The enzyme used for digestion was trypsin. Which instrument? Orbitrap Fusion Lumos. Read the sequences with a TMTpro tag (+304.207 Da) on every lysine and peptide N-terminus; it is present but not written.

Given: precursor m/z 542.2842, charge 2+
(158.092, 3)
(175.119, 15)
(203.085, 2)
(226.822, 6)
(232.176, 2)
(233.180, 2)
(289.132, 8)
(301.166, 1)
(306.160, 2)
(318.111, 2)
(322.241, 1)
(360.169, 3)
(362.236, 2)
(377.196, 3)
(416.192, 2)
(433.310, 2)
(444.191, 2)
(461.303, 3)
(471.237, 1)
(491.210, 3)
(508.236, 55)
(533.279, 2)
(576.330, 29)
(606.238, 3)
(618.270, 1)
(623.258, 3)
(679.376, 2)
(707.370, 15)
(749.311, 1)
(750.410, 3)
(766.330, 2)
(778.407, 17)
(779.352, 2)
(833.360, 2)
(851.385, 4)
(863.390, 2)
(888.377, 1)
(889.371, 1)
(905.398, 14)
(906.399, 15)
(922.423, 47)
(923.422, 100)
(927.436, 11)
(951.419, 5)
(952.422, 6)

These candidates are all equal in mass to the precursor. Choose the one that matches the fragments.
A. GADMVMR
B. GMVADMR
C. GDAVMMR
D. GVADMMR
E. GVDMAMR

Option E.

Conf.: 99%
Fragment matches:
158.09	y1-NH3
175.12	y1
203.09	int. MA
289.13	y2-NH3
306.16	y2
318.11	int. DMA
360.17	y3-NH3
362.24	b1
377.20	y3
433.31	a2
461.30	b2
491.21	y4-NH3
508.24	y4
533.28	parent-H2O 2+
576.33	b3
606.24	y5-NH3
623.26	y5
679.38	a4
707.37	b4
750.41	a5
778.41	b5